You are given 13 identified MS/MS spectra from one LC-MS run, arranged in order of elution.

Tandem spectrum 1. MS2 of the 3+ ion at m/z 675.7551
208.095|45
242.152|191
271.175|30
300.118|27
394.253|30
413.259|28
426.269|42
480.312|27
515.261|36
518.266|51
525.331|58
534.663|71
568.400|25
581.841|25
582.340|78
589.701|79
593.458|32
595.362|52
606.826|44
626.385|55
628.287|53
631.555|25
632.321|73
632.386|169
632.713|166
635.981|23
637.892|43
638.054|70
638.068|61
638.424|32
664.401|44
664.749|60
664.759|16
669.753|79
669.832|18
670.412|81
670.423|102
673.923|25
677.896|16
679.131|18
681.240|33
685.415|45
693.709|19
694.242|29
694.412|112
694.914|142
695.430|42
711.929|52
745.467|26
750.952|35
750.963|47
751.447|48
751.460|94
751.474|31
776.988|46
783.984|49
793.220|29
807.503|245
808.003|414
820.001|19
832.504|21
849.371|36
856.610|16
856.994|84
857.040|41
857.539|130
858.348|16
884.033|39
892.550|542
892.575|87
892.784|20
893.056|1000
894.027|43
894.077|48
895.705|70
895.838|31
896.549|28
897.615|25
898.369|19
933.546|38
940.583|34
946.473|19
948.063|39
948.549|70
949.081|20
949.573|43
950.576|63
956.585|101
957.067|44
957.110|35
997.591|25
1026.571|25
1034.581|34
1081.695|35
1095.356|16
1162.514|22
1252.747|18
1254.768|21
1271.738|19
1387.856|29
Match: IQAVLLPKKTESQKVKSK 0.99
Fragment ions:
| m/z | ion |
|---|---|
| 893.056 | y16++ 13C |
| 892.550 | y16++ |
| 808.003 | y14++ 13C |
| 807.503 | y14++ |
| 242.152 | b2 |
| 694.914 | y12++ 13C |
| 694.412 | y12++ |
| 956.585 | y17++ |
| 669.753 | p-H2O+++ |
| 638.054 | y17+++ |
| 525.331 | b5 |
| 750.963 | y13++ |
| 685.415 | y12-H2O++ |
| 857.040 | y15++ |
| 884.033 | y16-NH3++ |
| 948.063 | y17-NH3++ |
| 933.546 | y8 |
| 1034.581 | y9 |
| 638.424 | b6 |
| 896.549 | b16++ |
| 581.841 | y10++ |
| 832.504 | b15++ |

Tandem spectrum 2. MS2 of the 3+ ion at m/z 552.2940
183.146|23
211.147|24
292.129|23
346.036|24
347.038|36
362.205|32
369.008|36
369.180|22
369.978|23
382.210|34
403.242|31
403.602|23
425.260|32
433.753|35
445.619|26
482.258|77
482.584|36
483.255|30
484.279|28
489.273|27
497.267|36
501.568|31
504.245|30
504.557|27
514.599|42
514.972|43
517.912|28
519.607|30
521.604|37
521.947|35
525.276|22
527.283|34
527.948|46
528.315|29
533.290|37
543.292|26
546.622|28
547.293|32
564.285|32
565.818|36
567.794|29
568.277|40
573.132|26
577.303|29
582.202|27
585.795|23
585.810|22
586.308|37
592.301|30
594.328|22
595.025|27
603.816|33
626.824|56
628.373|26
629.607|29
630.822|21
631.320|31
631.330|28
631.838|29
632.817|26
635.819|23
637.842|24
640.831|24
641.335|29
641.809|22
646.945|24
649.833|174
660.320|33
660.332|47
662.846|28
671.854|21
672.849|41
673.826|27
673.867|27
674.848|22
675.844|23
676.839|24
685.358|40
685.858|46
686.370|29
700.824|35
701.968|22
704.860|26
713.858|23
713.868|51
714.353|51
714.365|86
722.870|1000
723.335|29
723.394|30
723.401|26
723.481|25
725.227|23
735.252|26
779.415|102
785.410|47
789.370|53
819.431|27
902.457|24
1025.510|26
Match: PLPSKETIEQEKQAG 0.99
Fragment ions:
| m/z | ion |
|---|---|
| 722.870 | y13++ |
| 779.415 | y14++ |
| 626.824 | b11++ |
| 789.370 | y7 |
| 714.353 | y13-NH3++ |
| 660.332 | y6 |
| 433.753 | b8++ |
| 631.320 | y11++ 13C |
| 631.330 | y11++ 13C |
| 546.622 | p-NH3+++ |
| 489.273 | b9-H2O++ |
| 211.147 | b2 |
| 902.457 | y8 |
| 713.858 | y13-H2O++ |
| 183.146 | a2 |
| 630.822 | y11++ |

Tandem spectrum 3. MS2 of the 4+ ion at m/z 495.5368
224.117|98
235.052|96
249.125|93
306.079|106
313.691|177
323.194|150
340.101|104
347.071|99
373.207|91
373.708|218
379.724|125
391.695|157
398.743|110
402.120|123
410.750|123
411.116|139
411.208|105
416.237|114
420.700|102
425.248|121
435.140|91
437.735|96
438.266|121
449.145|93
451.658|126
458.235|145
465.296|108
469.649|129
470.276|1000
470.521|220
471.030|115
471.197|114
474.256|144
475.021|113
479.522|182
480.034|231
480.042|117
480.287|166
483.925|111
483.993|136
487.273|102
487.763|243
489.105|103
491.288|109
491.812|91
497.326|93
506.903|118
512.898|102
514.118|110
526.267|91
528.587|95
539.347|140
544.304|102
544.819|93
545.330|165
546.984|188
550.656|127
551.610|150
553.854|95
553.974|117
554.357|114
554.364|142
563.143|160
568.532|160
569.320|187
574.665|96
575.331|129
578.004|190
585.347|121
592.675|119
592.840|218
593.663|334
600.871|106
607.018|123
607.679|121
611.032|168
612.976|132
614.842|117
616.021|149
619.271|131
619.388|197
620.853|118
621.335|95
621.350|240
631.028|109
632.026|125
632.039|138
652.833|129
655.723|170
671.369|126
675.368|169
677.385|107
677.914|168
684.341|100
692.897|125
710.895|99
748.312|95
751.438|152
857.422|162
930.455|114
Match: AIRERLGPLVEQGRQRT 0.90
Fragment ions:
| m/z | ion |
|---|---|
| 470.276 | b4 |
| 313.691 | b5++ |
| 857.422 | y7-NH3 |
| 438.266 | b8-H2O++ |
| 620.853 | y11++ |
| 398.743 | b7++ |
| 491.288 | p-NH3++++ |
| 677.385 | y12++ |
| 437.735 | y7++ |
| 373.207 | y6++ |

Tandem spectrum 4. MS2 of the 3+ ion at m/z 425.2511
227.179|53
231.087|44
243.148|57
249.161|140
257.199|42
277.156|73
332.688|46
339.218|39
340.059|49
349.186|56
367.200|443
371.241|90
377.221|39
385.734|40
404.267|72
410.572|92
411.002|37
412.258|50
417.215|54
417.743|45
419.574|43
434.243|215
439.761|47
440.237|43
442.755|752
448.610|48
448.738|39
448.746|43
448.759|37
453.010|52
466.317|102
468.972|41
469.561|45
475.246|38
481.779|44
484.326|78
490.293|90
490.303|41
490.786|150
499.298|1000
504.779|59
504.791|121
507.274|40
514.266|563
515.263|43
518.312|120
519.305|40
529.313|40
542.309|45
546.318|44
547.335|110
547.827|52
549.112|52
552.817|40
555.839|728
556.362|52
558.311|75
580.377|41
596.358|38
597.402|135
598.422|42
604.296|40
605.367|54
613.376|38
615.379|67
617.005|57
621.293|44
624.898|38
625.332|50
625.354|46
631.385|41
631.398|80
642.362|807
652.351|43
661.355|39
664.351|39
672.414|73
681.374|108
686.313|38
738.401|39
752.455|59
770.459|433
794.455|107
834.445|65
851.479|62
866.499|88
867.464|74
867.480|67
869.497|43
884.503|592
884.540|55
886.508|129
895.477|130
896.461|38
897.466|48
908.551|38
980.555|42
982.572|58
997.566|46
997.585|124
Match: YLLNKKFYGK 0.99
Fragment ions:
| m/z | ion |
|---|---|
| 499.298 | y8++ |
| 642.362 | y5 |
| 442.755 | y7++ |
| 555.839 | y9++ |
| 884.503 | y7 |
| 514.266 | y4 |
| 367.200 | y3 |
| 770.459 | y6 |
| 434.243 | y7-NH3++ |
| 490.786 | y8-NH3++ |
| 249.161 | a2 |
| 997.585 | y8 |
| 518.312 | int(NKKF) |
| 371.241 | int(NKK) |
| 484.326 | int(LNKK) |
| 277.156 | b2 |
| 404.267 | int(KKF) |
| 867.480 | y7-NH3 |
| 243.148 | int(NK) |
| 349.186 | y3-H2O |
| 625.332 | y5-NH3 |
| 419.574 | p-NH3+++ |
| 257.199 | int(KK) |
| 980.555 | y8-NH3 |
| 385.734 | y6++ |
| 377.221 | y6-NH3++ |

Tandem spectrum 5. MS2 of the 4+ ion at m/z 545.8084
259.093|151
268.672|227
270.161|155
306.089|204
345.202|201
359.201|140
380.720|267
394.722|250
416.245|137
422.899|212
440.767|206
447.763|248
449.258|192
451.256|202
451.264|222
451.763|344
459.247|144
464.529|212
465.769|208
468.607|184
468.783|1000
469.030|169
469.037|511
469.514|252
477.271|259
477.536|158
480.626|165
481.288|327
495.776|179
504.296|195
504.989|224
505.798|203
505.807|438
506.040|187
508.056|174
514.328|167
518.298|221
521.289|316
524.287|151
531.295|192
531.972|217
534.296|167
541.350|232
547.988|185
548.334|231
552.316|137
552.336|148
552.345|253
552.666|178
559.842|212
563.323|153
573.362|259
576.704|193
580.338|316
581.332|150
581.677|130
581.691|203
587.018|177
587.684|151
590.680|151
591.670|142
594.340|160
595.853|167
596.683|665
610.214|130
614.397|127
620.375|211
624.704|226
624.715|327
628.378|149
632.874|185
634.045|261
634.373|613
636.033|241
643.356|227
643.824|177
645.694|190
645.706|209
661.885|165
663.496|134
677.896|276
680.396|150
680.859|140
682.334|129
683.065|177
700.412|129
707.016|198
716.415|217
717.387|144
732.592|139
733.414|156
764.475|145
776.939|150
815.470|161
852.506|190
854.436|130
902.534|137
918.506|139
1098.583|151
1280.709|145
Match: SRAKHHAISAKLNKPFLFD 0.90
Fragment ions:
| m/z | ion |
|---|---|
| 521.289 | b10-H2O++ |
| 580.338 | b5 |
| 634.045 | b17+++ |
| 394.722 | b7++ |
| 451.256 | b8++ |
| 683.065 | b18+++ |
| 534.296 | y14+++ |
| 594.340 | b11++ |
| 552.336 | a5 |
| 717.387 | b6 |
| 359.201 | b6++ |
| 552.316 | y9-H2O++ |

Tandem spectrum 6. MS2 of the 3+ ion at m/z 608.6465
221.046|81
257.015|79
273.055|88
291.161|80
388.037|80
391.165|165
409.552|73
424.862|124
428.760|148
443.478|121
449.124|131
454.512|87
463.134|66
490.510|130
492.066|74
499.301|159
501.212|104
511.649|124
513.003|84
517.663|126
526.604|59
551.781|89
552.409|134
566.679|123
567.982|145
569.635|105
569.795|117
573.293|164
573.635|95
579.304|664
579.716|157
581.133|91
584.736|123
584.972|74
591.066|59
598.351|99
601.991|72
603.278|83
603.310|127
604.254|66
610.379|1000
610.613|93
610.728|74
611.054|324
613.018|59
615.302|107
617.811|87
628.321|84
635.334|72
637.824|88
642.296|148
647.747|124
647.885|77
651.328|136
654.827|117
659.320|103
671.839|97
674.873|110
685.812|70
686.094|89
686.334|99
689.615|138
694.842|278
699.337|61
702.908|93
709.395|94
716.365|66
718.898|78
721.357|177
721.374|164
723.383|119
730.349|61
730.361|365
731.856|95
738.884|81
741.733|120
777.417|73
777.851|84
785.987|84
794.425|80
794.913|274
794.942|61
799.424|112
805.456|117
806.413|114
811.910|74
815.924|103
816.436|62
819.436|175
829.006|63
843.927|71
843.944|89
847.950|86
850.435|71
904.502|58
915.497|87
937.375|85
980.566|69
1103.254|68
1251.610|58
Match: HGLGNRVSVMSYSAKFA 0.90
Fragment ions:
| m/z | ion |
|---|---|
| 730.361 | b14++ |
| 694.842 | b13++ |
| 721.357 | b14-H2O++ |
| 721.374 | y13-H2O++ |
| 651.328 | b12++ |
| 569.795 | b11++ |
| 806.413 | y15-H2O++ |
| 686.334 | b13-NH3++ |
| 843.944 | y16++ |
| 635.334 | b6 |

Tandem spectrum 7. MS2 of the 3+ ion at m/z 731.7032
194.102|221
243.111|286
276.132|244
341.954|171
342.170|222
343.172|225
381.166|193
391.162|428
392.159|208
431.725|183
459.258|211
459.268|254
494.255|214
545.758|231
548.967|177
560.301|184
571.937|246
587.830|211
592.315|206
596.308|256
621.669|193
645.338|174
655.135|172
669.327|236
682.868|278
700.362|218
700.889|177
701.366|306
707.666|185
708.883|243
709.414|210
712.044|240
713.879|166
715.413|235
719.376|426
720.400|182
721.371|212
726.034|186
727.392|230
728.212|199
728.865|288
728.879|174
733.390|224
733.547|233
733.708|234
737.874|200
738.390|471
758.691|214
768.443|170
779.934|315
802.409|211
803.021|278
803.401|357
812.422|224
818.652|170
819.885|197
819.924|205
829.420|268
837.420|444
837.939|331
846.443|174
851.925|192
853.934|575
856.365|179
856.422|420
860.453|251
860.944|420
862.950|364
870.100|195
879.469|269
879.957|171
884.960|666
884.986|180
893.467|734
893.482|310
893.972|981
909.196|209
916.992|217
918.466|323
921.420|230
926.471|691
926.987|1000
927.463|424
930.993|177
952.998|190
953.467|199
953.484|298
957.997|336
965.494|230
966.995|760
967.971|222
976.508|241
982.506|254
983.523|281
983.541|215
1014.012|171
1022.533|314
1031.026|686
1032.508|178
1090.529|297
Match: [Acetyl]-ADIQTERAYQKQPTIFQN 0.90
Fragment ions:
| m/z | ion |
|---|---|
| 893.972 | b15++ 13C |
| 966.995 | b16++ |
| 893.467 | b15++ |
| 926.471 | y15++ |
| 1031.026 | b17++ |
| 884.960 | b15-NH3++ |
| 853.934 | y14-NH3++ |
| 738.390 | y12-H2O++ |
| 391.162 | y3-NH3 |
| 719.376 | y6 |
| 927.463 | b8 |
| 856.422 | b7 |
| 803.401 | y13-NH3++ |
| 957.997 | b16-H2O++ |
| 1022.533 | b17-NH3++ |
| 701.366 | y6-H2O |
| 1090.529 | b9 |
| 728.865 | b12-H2O++ |
| 243.111 | y2-H2O |
| 829.420 | y7-H2O |
| 545.758 | b9++ |
| 342.170 | b3 |
| 737.874 | b12++ |
| 726.034 | p-NH3+++ |

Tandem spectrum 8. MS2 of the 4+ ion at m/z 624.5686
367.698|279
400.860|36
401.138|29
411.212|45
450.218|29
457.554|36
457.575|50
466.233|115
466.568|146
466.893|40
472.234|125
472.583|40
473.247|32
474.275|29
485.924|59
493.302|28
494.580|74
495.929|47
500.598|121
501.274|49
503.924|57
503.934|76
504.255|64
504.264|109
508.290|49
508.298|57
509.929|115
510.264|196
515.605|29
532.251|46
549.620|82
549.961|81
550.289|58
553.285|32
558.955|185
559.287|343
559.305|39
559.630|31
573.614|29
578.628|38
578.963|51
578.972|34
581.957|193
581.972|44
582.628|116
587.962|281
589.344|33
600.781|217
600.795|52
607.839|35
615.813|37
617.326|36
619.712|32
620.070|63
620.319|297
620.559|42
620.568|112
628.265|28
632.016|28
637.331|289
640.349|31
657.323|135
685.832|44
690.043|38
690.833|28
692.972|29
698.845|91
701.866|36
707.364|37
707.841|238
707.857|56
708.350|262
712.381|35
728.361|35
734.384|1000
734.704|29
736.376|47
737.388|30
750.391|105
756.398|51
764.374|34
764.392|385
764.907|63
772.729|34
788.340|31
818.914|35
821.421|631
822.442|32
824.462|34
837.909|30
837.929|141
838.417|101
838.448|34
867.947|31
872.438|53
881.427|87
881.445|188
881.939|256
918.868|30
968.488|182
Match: [Acetyl]-SRGSSAGFDRHITIFSPEGRLY 0.90
Fragment ions:
| m/z | ion |
|---|---|
| 734.384 | y6 |
| 821.421 | y7 |
| 764.392 | b14++ |
| 559.287 | b15+++ 13C |
| 620.319 | b17+++ |
| 637.331 | y5 |
| 587.962 | b16+++ |
| 367.698 | y6++ |
| 707.841 | b13++ |
| 600.781 | b11++ |
| 510.264 | b14+++ 13C |
| 881.445 | b16++ |
| 558.955 | b15+++ |
| 968.488 | y8 |
| 837.929 | b15++ |
| 657.323 | b12++ |
| 472.234 | b13+++ |
| 509.929 | b14+++ |
| 698.845 | b13-H2O++ |
| 620.070 | p-H2O++++ |
| 508.298 | int(RHIT) |
| 872.438 | b16-H2O++ |
| 508.290 | y4 |
| 532.251 | b10++ |
| 411.212 | y7++ |
| 400.860 | b11+++ |
| 553.285 | y20++++ |
| 628.265 | b7-NH3 |

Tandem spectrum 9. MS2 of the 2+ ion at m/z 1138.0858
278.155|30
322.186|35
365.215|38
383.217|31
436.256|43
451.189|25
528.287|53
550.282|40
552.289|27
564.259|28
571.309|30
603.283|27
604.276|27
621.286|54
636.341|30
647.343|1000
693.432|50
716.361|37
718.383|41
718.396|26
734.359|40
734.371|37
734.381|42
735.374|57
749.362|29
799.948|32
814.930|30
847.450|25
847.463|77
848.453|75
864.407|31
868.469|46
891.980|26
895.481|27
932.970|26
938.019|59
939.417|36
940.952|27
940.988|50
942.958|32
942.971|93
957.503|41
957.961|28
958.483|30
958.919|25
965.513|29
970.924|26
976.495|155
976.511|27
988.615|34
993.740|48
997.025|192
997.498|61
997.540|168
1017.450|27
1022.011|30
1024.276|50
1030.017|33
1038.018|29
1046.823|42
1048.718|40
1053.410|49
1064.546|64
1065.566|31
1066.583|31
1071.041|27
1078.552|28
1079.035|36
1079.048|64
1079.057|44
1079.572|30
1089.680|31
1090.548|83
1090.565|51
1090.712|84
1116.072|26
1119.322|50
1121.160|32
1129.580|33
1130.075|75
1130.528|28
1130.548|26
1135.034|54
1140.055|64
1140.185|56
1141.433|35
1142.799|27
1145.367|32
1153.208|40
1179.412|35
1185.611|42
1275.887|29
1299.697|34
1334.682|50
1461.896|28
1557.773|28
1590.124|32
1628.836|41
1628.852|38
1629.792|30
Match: ISYEAGILENPKNQAPPGLYT 0.99
Fragment ions:
| m/z | ion |
|---|---|
| 647.343 | y6 |
| 997.025 | b19++ |
| 976.495 | b9 |
| 1090.548 | b10 |
| 1130.075 | p-NH3++ 13C |
| 1079.048 | b20++ 13C |
| 621.286 | b6 |
| 1079.057 | b20++ 13C |
| 1185.611 | y11 |
| 1628.836 | b15 |
| 718.383 | y7 |
| 550.282 | y5 |
| 365.215 | int(PPGL) |
| 716.361 | b7-H2O |
| 734.371 | b7 |
| 1129.580 | p-NH3++ |
| 814.930 | b15++ |
| 636.341 | int(PKNQAP) |
| 958.483 | b9-H2O |
| 1038.018 | y19++ |
| 1557.773 | b14 |
| 564.259 | b5 |
| 1078.552 | b20++ |
| 603.283 | b6-H2O |
| 891.980 | y17++ |
| 847.450 | b8 |

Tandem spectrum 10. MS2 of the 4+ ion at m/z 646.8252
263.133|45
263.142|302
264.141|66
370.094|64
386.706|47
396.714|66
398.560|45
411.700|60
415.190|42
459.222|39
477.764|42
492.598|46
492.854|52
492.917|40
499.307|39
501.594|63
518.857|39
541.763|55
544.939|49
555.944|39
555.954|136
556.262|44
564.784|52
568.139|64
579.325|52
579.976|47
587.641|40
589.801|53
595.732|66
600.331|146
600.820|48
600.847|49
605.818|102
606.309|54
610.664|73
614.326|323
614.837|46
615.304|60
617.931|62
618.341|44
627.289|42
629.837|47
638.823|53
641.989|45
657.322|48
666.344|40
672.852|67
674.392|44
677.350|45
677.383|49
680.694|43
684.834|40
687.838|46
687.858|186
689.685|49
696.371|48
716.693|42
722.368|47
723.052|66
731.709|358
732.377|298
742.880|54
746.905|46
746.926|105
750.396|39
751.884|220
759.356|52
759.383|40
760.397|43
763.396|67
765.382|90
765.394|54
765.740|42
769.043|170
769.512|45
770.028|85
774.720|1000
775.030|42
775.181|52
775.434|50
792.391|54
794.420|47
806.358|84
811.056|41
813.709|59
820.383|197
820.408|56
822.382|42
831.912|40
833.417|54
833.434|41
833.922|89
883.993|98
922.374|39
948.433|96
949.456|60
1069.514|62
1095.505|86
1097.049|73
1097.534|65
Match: KGYSKKDFSSVFQYLREEEPF 0.90
Fragment ions:
| m/z | ion |
|---|---|
| 774.720 | b19+++ |
| 731.709 | b18+++ |
| 614.326 | b11++ |
| 263.142 | y2 |
| 751.884 | b13++ |
| 687.858 | b12++ |
| 605.818 | b11-NH3++ |
| 833.922 | b14++ 13C |
| 806.358 | y6 |
| 1097.049 | b18++ |
| 501.594 | b13+++ |
| 541.763 | y8++ |
| 742.880 | b13-H2O++ |
| 833.417 | b14++ |
| 564.784 | b10++ |
| 674.392 | b6-H2O |
| 477.764 | b8++ |
| 555.944 | b14+++ |

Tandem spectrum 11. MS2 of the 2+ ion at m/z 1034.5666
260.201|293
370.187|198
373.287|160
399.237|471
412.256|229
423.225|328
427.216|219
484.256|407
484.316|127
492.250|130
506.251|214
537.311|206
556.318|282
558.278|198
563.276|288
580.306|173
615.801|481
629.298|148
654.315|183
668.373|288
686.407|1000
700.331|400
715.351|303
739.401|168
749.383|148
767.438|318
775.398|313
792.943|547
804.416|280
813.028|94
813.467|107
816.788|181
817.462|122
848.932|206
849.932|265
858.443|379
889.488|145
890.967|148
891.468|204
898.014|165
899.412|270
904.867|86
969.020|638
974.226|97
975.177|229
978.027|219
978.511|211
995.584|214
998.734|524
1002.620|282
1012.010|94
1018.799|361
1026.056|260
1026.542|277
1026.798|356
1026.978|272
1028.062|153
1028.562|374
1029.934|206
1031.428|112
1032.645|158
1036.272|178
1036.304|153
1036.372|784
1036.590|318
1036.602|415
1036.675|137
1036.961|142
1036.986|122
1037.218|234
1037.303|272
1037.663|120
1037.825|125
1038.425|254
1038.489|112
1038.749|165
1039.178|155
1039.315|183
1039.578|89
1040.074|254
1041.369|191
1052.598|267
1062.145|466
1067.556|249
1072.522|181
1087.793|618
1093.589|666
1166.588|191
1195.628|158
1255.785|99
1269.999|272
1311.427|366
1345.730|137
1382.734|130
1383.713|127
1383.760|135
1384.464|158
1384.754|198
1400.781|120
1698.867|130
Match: AANNLLAGLRGEAMPSELKL 0.90
Fragment ions:
| m/z | ion |
|---|---|
| 686.407 | y6 |
| 969.020 | b19++ |
| 792.943 | y15++ |
| 484.256 | b5 |
| 775.398 | b16-NH3++ |
| 260.201 | y2 |
| 668.373 | b7 |
| 1026.056 | p-NH3++ |
| 580.306 | b6-NH3 |
| 898.014 | y17-NH3++ |
| 373.287 | y3 |
| 1382.734 | b14 |
| 484.316 | y4-H2O |
| 1383.713 | y13-NH3 |
| 817.462 | y7 |
| 1400.781 | y13 |

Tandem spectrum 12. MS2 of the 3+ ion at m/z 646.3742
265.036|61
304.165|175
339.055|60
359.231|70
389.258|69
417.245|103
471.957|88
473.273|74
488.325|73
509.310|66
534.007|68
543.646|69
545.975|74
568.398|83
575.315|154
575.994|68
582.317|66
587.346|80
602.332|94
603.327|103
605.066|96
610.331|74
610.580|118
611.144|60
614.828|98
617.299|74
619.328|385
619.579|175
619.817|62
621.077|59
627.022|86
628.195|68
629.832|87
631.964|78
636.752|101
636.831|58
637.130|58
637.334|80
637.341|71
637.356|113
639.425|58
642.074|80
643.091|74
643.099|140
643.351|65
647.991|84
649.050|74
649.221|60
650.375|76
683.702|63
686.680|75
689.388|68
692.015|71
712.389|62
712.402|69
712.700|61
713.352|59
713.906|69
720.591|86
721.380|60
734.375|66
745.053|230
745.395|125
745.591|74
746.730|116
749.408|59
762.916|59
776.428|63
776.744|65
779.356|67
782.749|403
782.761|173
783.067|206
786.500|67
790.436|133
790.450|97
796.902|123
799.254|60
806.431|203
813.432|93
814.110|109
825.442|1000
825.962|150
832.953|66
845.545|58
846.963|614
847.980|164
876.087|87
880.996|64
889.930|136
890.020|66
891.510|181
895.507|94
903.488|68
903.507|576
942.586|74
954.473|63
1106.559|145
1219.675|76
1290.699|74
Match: GVFIVAAKRTPFGAYGGLL 0.90
Fragment ions:
| m/z | ion |
|---|---|
| 846.963 | b17++ |
| 903.507 | b18++ |
| 304.165 | b3 |
| 417.245 | b4 |
| 587.346 | b6 |
| 942.586 | b9 |
| 359.231 | y4 |
| 786.500 | b8 |

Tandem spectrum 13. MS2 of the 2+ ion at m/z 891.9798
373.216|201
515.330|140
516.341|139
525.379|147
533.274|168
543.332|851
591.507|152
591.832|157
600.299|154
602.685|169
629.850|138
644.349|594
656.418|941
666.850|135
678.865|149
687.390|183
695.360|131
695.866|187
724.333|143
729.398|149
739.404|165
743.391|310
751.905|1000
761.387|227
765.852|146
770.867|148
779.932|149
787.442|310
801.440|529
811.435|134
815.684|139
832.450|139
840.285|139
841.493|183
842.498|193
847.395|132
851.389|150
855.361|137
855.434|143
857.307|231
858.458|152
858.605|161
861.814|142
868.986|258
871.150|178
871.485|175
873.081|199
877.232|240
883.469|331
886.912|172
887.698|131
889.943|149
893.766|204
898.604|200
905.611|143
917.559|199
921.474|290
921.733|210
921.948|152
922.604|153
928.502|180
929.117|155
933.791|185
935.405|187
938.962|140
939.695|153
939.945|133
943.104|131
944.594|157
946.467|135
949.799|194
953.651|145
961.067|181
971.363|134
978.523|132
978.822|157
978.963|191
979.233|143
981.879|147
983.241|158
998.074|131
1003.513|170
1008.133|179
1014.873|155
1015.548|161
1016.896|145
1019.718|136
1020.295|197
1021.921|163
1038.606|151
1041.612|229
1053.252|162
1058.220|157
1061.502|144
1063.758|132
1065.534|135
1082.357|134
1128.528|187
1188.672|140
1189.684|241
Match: MKIAVIGQSLFGQEVY 0.99
Fragment ions:
| m/z | ion |
|---|---|
| 751.905 | b14++ |
| 656.418 | b6 |
| 543.332 | b5 |
| 801.440 | b15++ |
| 883.469 | p-NH3++ |
| 743.391 | b14-NH3++ |
| 1041.612 | b10 |
| 842.498 | b8 13C |
| 687.390 | b13++ |
| 841.493 | b8 |
| 678.865 | b13-NH3++ |
| 855.434 | y7 |
| 724.333 | y6-H2O |
| 1188.672 | b11 |

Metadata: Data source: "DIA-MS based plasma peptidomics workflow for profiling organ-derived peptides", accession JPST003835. The sample was prepared from Mus musculus. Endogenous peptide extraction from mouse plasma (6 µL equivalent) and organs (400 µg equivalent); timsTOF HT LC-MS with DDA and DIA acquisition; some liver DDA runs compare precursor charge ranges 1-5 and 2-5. Conditions of this sample: material: liver; extract: endogenous peptide extract. Was there a digestion step? No, the peptides were measured without protease treatment. Recorded on timsTOF HT.